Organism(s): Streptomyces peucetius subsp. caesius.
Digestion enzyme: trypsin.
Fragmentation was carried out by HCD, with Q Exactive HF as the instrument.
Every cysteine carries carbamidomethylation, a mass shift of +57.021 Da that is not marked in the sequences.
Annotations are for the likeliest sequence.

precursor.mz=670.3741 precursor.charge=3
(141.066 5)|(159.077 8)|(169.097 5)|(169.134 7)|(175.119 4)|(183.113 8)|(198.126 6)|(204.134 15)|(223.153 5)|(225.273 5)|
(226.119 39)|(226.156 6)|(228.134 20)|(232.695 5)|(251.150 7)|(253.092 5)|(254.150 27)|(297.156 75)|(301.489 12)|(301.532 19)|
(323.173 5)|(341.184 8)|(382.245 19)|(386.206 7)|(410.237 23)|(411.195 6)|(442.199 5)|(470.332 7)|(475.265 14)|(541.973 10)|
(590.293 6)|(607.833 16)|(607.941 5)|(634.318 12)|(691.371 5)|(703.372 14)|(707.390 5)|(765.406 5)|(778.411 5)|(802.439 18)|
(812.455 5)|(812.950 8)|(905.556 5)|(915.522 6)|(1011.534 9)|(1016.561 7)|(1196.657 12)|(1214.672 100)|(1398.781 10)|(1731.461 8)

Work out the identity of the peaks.
204.13 -> y2 +GK, 475.27 -> y4 +RD, 590.29 -> y5 +D, 703.37 -> y6 +L, 802.44 -> y7 +V, 915.52 -> y8 +I, 1016.56 -> y9 +T, 1214.67 -> y11 +PT, 607.83 -> y11(2+), 1398.78 -> y13 +AI, 812.46 -> y15(2+) +PQ, 159.08 -> b2 +GT, 386.21 -> b4 +LN, 1196.66 -> y11-H2O, 141.07 -> b2-H2O, 254.15 -> b3-H2O, 778.41 -> b8-NH3, 226.12 -> PQ internal, 228.13 -> LN internal, 297.16 -> PQA internal, 410.24 -> PQAI internal, 411.20 -> NPQA internal, 812.95 -> y15(2+)+i

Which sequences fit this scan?
1) GTLNPQAIPTTIVLDRDGK: confident

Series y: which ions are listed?
y2, y4, y5, y6, y7, y8, y9, y11, y13 and y15.

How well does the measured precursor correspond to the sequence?
Theoretical m/z 670.3724; mass error +2.6 ppm.